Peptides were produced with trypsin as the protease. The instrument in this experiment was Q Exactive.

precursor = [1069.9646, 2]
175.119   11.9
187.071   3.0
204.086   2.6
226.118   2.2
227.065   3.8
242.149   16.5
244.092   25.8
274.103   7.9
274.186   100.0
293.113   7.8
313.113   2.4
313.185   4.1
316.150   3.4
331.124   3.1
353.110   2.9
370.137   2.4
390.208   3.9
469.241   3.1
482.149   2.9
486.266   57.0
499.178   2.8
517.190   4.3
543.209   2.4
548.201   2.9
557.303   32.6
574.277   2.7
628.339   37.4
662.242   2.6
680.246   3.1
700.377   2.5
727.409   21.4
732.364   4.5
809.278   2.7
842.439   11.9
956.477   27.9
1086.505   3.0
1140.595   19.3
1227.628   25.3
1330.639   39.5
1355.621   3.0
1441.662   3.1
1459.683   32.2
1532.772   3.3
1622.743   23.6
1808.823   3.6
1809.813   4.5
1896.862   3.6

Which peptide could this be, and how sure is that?
DQSGEYECSALNDVAAPDVR
Est. probability: 0.99

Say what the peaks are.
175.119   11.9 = y1
187.071   3.0 = int GE
204.086   2.6 = ?
226.118   2.2 = ?
227.065   3.8 = b2-NH3
242.149   16.5 = int VAA
244.092   25.8 = b2
274.103   7.9 = int SGE
274.186   100.0 = y2
293.113   7.8 = int EY
313.113   2.4 = b3-H2O
313.185   4.1 = ?
316.150   3.4 = ?
331.124   3.1 = b3
353.110   2.9 = ?
370.137   2.4 = b4-H2O
390.208   3.9 = ?
469.241   3.1 = y4-NH3
482.149   2.9 = ?
486.266   57.0 = y4
499.178   2.8 = b5-H2O
517.190   4.3 = b5
543.209   2.4 = ?
548.201   2.9 = ?
557.303   32.6 = y5
574.277   2.7 = ?
628.339   37.4 = y6
662.242   2.6 = b6-H2O
680.246   3.1 = b6
700.377   2.5 = ?
727.409   21.4 = y7
732.364   4.5 = ?
809.278   2.7 = ?
842.439   11.9 = y8
956.477   27.9 = y9
1086.505   3.0 = ?
1140.595   19.3 = y11
1227.628   25.3 = y12
1330.639   39.5 = y13
1355.621   3.0 = ?
1441.662   3.1 = y14-H2O
1459.683   32.2 = y14
1532.772   3.3 = ?
1622.743   23.6 = y15
1808.823   3.6 = ?
1809.813   4.5 = ?
1896.862   3.6 = ?

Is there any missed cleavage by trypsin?
The peptide contains none.

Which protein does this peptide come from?
Opioid-binding protein/cell adhesion molecule (Opcml, P32736, Rattus norvegicus), residues 195 to 214; it is shared, with other genes numbering 2.

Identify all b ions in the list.
b2, b3, b5 and b6.